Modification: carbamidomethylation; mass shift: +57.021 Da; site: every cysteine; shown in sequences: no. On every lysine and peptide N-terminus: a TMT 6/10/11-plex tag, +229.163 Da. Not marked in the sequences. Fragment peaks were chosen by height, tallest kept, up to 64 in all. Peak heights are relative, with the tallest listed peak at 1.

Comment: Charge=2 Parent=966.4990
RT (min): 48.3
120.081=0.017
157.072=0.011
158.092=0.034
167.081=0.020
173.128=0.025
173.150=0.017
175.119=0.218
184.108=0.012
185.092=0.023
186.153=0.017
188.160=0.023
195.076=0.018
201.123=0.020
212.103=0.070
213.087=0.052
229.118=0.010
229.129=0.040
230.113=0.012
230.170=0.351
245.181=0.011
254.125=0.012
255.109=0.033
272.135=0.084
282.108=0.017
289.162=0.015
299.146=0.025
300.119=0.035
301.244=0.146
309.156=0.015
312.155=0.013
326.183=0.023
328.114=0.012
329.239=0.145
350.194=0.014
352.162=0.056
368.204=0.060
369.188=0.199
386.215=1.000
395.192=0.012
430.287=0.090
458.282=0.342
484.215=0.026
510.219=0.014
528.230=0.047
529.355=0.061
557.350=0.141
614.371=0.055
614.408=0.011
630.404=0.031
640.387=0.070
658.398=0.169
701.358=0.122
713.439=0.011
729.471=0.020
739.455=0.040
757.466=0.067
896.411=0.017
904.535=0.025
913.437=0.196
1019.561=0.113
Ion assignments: y1 +R 175.119 | y2 +N 289.162 | y3 +P 386.215 | y6 +SLD 701.358 | y8 +PD 913.437 | b1 +V 329.239 | b2 +E 458.282 | b3 +V 557.350 | b4 +T 658.398 | b5 +V 757.466 | b6 +F 904.535 | b7 +D 1019.561 | y1-NH3 158.092 | y2-NH3 272.135 | y3-H2O 368.204 | y3-NH3 369.188 | y4-NH3 484.215 | y8-NH3 896.411 | b4-H2O 640.387 | b5-H2O 739.455 | a1 301.244 | a2 430.287 | a3 529.355 | a4 630.404 | a5 729.471 | internal VT-CO 173.128 | internal PN-CO 184.108 | internal DP-CO 185.092 | internal VT 201.123 | internal PN 212.103 | internal DP 213.087 | internal EV 229.118 | internal PDS-H2O 282.108 | internal PDS 300.119 | internal DPD 328.114 | internal PDSLD 528.230 | immonium F 120.081 | intact tag 230.170
Candidate sequences:
1) VEVTVFDPDSLDPNR 0.99
PTMs: only the fixed ones | Monoisotopic mass: 1930.9839 Da | Precursor mass error: -0.2 ppm | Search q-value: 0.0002 | Neutral mass: 1930.983 Da | Residues whose order the peaks leave open: P8-D9, S10-D12

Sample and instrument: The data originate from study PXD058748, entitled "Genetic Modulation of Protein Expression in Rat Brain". The specimen is from Rattus norvegicus. The sample: material: whole brain. The protease here was trypsin. Note that the data were acquired on Orbitrap Fusion with HCD fragmentation.